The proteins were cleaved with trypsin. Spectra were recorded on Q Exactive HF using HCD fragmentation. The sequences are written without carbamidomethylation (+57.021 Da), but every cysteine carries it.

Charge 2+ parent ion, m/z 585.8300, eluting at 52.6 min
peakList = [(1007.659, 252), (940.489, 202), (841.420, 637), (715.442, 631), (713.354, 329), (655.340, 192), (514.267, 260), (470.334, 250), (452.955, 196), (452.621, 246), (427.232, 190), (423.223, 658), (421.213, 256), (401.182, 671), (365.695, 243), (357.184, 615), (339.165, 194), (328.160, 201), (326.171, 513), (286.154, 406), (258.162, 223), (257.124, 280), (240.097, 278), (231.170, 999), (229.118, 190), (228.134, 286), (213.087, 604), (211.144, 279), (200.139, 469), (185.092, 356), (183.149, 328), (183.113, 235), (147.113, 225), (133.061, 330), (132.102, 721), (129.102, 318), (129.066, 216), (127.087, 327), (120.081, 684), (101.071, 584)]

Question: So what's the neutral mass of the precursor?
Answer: Subtract 1.00728 from the m/z and multiply the result by 2: 1169.645 Da.

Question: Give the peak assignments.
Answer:
132.102 → y1 +L
231.170 → y2 +V
286.154 → b2 +VW
401.182 → b3 +D
514.267 → b4 +L
713.354 → b6 +AQ
841.420 → b7 +Q
940.489 → b8 +V
258.162 → a2
328.160 → AQQ internal
427.232 → AQQV internal
101.071 → imm(Q)

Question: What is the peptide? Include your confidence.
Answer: VWDLAQQVVL
Chance of being right: 0.99
Runners-up: none

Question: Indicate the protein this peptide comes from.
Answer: Methylosome protein WDR77 (WDR77, Q9BQA1), residues 151 to 160.